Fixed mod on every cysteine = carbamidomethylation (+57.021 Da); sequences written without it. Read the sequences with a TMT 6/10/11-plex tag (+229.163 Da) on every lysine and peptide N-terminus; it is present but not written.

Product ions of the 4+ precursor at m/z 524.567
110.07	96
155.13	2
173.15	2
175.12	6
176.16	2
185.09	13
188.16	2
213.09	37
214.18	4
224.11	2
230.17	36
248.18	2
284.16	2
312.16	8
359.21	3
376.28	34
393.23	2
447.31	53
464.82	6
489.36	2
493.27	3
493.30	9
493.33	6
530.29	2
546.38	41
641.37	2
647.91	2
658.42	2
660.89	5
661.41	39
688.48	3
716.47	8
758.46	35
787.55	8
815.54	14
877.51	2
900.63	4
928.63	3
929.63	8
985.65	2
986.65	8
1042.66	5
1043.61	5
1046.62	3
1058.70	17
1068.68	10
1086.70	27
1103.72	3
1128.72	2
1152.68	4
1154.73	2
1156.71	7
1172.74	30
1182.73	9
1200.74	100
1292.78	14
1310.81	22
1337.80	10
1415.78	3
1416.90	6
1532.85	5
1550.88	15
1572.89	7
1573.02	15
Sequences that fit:
#1 EKVLGTNHPDVAK, probability 0.99
Mods: only the fixed ones
Monoisotopic mass: 2094.2406 Da
Protein match: Kinesin light chain 4 (KLC4, Q9NSK0)
Residues the ladder does not order: none
Interpreted peaks: 1200.74 [b7], 110.07 [imm H], 447.31 [y2], 546.38 [y3], 661.41 [y4], 213.09 [internal PD], 230.17 [cleaved tag], 758.46 [y5], 376.28 [y1], 1172.74 [a7], 1086.70 [b6], 1058.70 [a6], 815.54 [b3], 185.09 [internal PD-CO], 1068.68 [b6-H2O], 1337.80 [b8], 1182.73 [b7-H2O], 312.16 [internal PDV], 716.47 [b2], 787.55 [a3], 464.82 [b4++], 493.33 [b5++], 660.89 [b8-NH3++], 1532.85 [b10-NH3], 900.63 [a4], 688.48 [a2], 359.21 [b1], 928.63 [b4], 877.51 [y6-H2O], 985.65 [b5]

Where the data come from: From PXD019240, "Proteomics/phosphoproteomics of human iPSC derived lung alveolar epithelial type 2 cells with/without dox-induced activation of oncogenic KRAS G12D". The specimen is from Homo sapiens. Conditions of this sample: strain: iPSC line with NKX2-1 GFP and SFTPC tdTomato reporters; material: iPSC-derived alveolar epithelial type 2 cells; genotype: doxycycline-inducible KRAS G12D in AAVS1; extract: whole proteome; tmt mix: doxycycline vs vehicle. The digest was prepared with trypsin. The mass spectrometer used for acquisition was Q Exactive HF-X. Fragment m/z values are singly charged equivalents where a charge could be assigned, and as recorded otherwise.